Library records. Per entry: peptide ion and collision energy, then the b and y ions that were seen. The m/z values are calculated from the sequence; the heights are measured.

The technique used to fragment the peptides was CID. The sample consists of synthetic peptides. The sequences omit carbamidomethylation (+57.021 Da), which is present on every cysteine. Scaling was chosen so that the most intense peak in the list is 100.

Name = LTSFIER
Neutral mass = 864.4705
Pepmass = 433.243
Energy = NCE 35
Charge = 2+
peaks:
x=752.394 intensity=11 ann=y6
x=691.366 intensity=2 ann=b6
x=651.346 intensity=100 ann=y5
x=564.314 intensity=13 ann=y4
x=562.324 intensity=2 ann=b5
x=449.239 intensity=2 ann=b4
x=417.246 intensity=15 ann=y3
x=376.701 intensity=1 ann=y6++
x=304.162 intensity=7 ann=y2
x=302.171 intensity=1 ann=b3
x=215.139 intensity=43 ann=b2
x=175.119 intensity=2 ann=y1

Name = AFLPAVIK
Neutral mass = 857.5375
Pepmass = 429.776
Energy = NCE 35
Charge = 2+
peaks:
x=787.508 intensity=1 ann=y7
x=712.439 intensity=3 ann=b7
x=640.439 intensity=100 ann=y6
x=599.355 intensity=1 ann=b6
x=527.355 intensity=92 ann=y5
x=500.287 intensity=1 ann=b5
x=430.302 intensity=1 ann=y4
x=394.257 intensity=5 ann=y7++
x=359.265 intensity=1 ann=y3
x=332.197 intensity=34 ann=b3
x=320.723 intensity=11 ann=y6++
x=264.181 intensity=1 ann=y5++
x=260.197 intensity=1 ann=y2
x=219.113 intensity=53 ann=b2
x=147.113 intensity=1 ann=y1

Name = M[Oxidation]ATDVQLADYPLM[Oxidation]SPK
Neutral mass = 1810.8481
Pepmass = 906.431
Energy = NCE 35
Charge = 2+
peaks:
x=1665.750 intensity=1 ann=b15
x=1664.820 intensity=1 ann=y15
x=1593.783 intensity=3 ann=y14
x=1568.697 intensity=6 ann=b14
x=1492.735 intensity=12 ann=y13
x=1481.665 intensity=12 ann=b13
x=1377.708 intensity=11 ann=y12
x=1334.630 intensity=3 ann=b12
x=1278.640 intensity=62 ann=y11
x=1221.546 intensity=1 ann=b11
x=1150.581 intensity=65 ann=y10
x=1124.493 intensity=38 ann=b10
x=1037.497 intensity=100 ann=y9
x=966.460 intensity=72 ann=y8
x=961.430 intensity=27 ann=b9
x=851.433 intensity=57 ann=y7
x=846.403 intensity=31 ann=b8
x=832.914 intensity=4 ann=y15++
x=797.395 intensity=6 ann=y14++
x=775.365 intensity=41 ann=b7
x=689.358 intensity=15 ann=y12++
x=688.370 intensity=85 ann=y6
x=662.281 intensity=14 ann=b6
x=639.824 intensity=2 ann=y11++
x=591.317 intensity=3 ann=y5
x=534.223 intensity=19 ann=b5
x=519.252 intensity=1 ann=y9++
x=478.233 intensity=5 ann=y4
x=435.154 intensity=7 ann=b4
x=331.198 intensity=8 ann=y3
x=320.127 intensity=2 ann=b3

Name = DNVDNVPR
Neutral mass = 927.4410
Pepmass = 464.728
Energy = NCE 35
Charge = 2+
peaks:
x=813.421 intensity=1 ann=y7
x=754.337 intensity=2 ann=b7
x=699.378 intensity=50 ann=y6
x=657.284 intensity=45 ann=b6
x=600.310 intensity=92 ann=y5
x=558.215 intensity=6 ann=b5
x=485.283 intensity=19 ann=y4
x=444.173 intensity=9 ann=b4
x=407.214 intensity=4 ann=y7++
x=371.240 intensity=13 ann=y3
x=350.193 intensity=5 ann=y6++
x=329.146 intensity=31 ann=b3
x=272.172 intensity=100 ann=y2
x=243.145 intensity=1 ann=y4++
x=230.077 intensity=48 ann=b2
x=175.119 intensity=6 ann=y1

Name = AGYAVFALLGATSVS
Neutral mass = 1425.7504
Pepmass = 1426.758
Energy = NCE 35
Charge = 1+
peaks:
x=1355.721 intensity=2 ann=y14
x=1321.715 intensity=100 ann=b14
x=1298.699 intensity=1 ann=y13
x=1222.647 intensity=11 ann=b13
x=1135.636 intensity=86 ann=y12
x=1135.615 intensity=86 ann=b12
x=1064.599 intensity=5 ann=y11
x=1034.567 intensity=58 ann=b11
x=965.530 intensity=3 ann=y10
x=963.530 intensity=22 ann=b10
x=906.508 intensity=25 ann=b9
x=818.462 intensity=2 ann=y9
x=793.424 intensity=10 ann=b8
x=747.425 intensity=2 ann=y8
x=680.340 intensity=3 ann=b7
x=634.341 intensity=1 ann=y7
x=609.303 intensity=2 ann=b6
x=521.257 intensity=2 ann=y6
x=464.235 intensity=1 ann=y5
x=462.235 intensity=1 ann=b5

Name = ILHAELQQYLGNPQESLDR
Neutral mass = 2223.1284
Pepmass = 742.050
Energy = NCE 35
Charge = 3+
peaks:
x=1605.838 intensity=1 ann=b14
x=1477.780 intensity=1 ann=b13
x=1419.686 intensity=1 ann=y12
x=1380.727 intensity=15 ann=b12
x=1291.628 intensity=3 ann=y11
x=1266.684 intensity=9 ann=b11
x=1209.663 intensity=11 ann=b10
x=1128.564 intensity=17 ann=y10
x=1096.579 intensity=25 ann=b9
x=1025.516 intensity=8 ann=b18++
x=1015.480 intensity=98 ann=y9
x=999.487 intensity=9 ann=y17++
x=968.002 intensity=15 ann=b17++
x=958.459 intensity=32 ann=y8
x=933.515 intensity=18 ann=b8
x=911.460 intensity=11 ann=b16++
x=895.439 intensity=1 ann=y15++
x=867.944 intensity=30 ann=b15++
x=844.416 intensity=100 ann=y7
x=830.918 intensity=1 ann=y14++
x=805.457 intensity=12 ann=b7
x=803.423 intensity=13 ann=b14++
x=774.376 intensity=3 ann=y13++
x=747.363 intensity=4 ann=y6
x=710.347 intensity=7 ann=y12++
x=690.867 intensity=84 ann=b12++
x=677.398 intensity=12 ann=b6
x=646.318 intensity=11 ann=y11++
x=633.846 intensity=41 ann=b11++
x=619.305 intensity=20 ann=y5
x=605.335 intensity=95 ann=b10++
x=564.786 intensity=16 ann=y10++
x=548.793 intensity=71 ann=b9++
x=508.244 intensity=6 ann=y9++
x=490.262 intensity=24 ann=y4
x=479.733 intensity=13 ann=y8++
x=467.261 intensity=8 ann=b8++
x=435.271 intensity=2 ann=b4
x=422.712 intensity=69 ann=y7++
x=403.232 intensity=9 ann=b7++
x=403.230 intensity=9 ann=y3
x=374.185 intensity=1 ann=y6++
x=364.234 intensity=2 ann=b3
x=339.203 intensity=1 ann=b6++
x=310.156 intensity=1 ann=y5++
x=290.146 intensity=6 ann=y2
x=227.175 intensity=1 ann=b2
x=218.139 intensity=1 ann=b4++